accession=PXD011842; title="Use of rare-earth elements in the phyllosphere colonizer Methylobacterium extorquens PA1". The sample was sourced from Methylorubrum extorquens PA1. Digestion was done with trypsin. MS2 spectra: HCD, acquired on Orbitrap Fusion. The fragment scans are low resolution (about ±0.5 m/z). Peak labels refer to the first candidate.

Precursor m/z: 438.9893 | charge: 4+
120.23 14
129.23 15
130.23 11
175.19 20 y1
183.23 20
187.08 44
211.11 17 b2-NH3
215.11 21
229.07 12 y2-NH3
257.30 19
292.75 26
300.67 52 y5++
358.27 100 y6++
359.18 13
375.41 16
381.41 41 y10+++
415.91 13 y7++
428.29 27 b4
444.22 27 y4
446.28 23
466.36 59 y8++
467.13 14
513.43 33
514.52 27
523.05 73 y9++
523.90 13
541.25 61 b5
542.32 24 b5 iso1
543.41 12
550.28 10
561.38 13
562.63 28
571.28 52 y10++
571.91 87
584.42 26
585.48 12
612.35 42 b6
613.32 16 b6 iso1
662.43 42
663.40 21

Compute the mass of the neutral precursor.
The m/z less the proton mass (1.00728), all multiplied by 4, is 1751.928 Da.

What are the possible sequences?
AREALAPLTDDRPTAR, secure